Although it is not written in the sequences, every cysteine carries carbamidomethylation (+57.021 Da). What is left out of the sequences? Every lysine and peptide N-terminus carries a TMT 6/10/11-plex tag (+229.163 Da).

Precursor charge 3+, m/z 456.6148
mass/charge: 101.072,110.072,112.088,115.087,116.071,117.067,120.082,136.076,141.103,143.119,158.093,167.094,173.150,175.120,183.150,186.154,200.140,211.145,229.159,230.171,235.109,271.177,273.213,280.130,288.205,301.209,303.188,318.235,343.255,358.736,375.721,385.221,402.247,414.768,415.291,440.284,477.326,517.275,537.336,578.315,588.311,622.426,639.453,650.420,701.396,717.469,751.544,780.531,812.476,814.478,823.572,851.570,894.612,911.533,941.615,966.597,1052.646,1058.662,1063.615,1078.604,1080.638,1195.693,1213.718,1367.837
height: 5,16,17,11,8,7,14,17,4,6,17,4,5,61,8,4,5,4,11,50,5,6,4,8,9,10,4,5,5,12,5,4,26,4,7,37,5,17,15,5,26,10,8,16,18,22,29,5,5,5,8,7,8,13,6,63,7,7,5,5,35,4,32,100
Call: ARPLLADNLR (fair) or ARPILADNLR (speculative)
These differ only by I and L, which have the same mass.
Peak annotations under the best match: 112.09 -> immonium R-NH3 | 158.09 -> y1-NH3 | 175.12 -> y1 | 183.15 -> int. PL-CO | 211.15 -> int. PL | 229.16 -> b2++ | 230.17 -> whole tag | 271.18 -> y2-NH3 | 273.21 -> a1 | 288.21 -> y2 | 301.21 -> b1 | 385.22 -> y3-NH3 | 402.25 -> y3 | 440.28 -> b2-NH3 | 517.28 -> y4 | 537.34 -> b3-NH3 | 588.31 -> y5 | 650.42 -> b4-NH3 | 701.40 -> y6 | 780.53 -> b5 | 814.48 -> y7 | 823.57 -> a6 | 851.57 -> b6 | 911.53 -> y8 | 966.60 -> b7 | 1052.65 -> a8 | 1063.62 -> b8-NH3 | 1080.64 -> b8 | 1367.84 -> prec

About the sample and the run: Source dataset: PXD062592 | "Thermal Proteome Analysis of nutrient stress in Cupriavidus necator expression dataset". The biological source of the sample is Cupriavidus necator H16. Conditions of this sample: strain: H16; material: cells. Digestion of the proteins employed trypsin. Mass spectrometer: Q Exactive. Fragment peaks have been charge-reduced to 1+ wherever their charge could be determined.